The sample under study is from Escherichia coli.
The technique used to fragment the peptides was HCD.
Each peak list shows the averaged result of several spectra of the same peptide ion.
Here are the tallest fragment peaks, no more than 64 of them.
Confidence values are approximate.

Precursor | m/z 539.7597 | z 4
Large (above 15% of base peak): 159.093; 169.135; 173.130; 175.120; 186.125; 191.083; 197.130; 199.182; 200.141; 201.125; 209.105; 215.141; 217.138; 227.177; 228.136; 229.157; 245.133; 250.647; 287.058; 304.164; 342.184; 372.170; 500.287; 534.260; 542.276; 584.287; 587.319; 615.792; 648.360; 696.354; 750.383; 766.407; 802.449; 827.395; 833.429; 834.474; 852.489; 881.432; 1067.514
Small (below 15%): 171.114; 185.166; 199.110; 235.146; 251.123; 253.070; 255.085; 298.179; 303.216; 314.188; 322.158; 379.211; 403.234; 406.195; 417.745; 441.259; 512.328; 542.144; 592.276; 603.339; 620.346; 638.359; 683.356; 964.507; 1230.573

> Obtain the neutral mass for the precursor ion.
2155.010 Da = 4 × (m/z − 1.00728).

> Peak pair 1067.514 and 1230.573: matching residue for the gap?
For a gap of 163.059, the match is tyrosine (Y), with residue mass 163.063.

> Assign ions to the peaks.
| m/z | ion |
|---|---|
| 159.093 | immonium W |
| 171.114 | b2 |
| 303.216 | y2 |
| 372.170 | int AHY |
| 379.211 | b4 |
| 534.260 | y7^2+ |
| 542.276 | b5 |
| 603.339 | y4 |
| 615.792 | y8^2+ |
| 696.354 | b7 |
| 766.407 | y5 |
| 827.395 | b8 |
| 881.432 | y6 |
| 1067.514 | y7 |
| 1230.573 | y8 |

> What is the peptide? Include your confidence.
AVAHYPGMVYWDYNWRK
Assignment confidence: 99%
Other candidates: none in contention

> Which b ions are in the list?
b2, b4, b5, b7 and b8.

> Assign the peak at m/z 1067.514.
Ion y7 is the peak at m/z 1067.514: the last 7 residues (WDYNWRK), charge 1+.